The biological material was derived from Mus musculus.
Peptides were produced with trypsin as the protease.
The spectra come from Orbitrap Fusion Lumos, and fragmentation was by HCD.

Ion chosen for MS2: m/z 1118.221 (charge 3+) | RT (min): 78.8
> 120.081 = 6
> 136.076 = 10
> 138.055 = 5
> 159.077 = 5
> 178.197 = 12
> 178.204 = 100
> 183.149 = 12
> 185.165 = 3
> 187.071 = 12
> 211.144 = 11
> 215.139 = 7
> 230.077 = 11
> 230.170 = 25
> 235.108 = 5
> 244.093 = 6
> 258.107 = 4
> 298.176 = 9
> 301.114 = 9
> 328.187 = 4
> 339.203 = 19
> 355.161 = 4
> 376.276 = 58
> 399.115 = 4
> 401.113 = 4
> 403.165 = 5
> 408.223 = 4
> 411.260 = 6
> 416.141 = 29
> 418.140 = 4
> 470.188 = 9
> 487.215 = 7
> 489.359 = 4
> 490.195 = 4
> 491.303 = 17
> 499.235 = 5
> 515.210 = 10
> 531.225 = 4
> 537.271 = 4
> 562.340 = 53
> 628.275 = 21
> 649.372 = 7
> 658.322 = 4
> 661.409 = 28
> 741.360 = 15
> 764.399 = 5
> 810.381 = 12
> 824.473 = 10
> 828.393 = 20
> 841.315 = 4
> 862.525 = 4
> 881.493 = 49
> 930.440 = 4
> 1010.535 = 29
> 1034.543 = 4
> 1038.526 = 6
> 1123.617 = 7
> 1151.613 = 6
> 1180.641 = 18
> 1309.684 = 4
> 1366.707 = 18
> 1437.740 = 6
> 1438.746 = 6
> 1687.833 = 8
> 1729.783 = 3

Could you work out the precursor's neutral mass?
Taking the proton mass 1.00728 off the m/z and then multiplying by 3 gives 3351.641 Da.

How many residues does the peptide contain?
The peptide is 29 residues long.

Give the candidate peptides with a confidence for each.
DANDVPIQC[+57.0215]EISPLISYAGEGLEGYVADK[+229.1629] (0.99)

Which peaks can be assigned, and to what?
376.276 [y1]; 491.303 [y2]; 562.340 [y3]; 661.409 [y4]; 824.473 [y5]; 881.493 [y6]; 1010.535 [y7]; 1123.617 [y8]; 1180.641 [y9]; 1309.684 [y10]; 1366.707 [y11]; 1437.740 [y12]; 1687.833 [y14]; 187.071 [b2]; 301.114 [b3]; 416.141 [b4]; 515.210 [b5]; 399.115 [b4-NH3]; 159.077 [a2]; 487.215 [a5]; 183.149 [int(PI-CO)]; 211.144 [int(PI)]; 230.077 [int(ND)]; 235.108 [int(YA)]; 244.093 [int(GEG)]; 258.107 [int(AGE)]; 298.176 [int(ISP)]; 339.203 [int(PIQ)]; 403.165 [int(C[+57.0215]EI)]; 411.260 [int(ISPL)]; 418.140 [int(QC[+57.0215]E)]; 490.195 [int(C[+57.0215]EIS)]; 499.235 [int(PIQC[+57.0215])]; 531.225 [int(IQC[+57.0215]E)]; 628.275 [int(PIQC[+57.0215]E)]; 741.360 [int(PIQC[+57.0215]EI)]; 136.076 [Y immonium]; 230.170 [intact tag]; 1438.746 [y12 iso1]

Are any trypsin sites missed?
It has none.

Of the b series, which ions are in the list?
b2, b3, b4 and b5.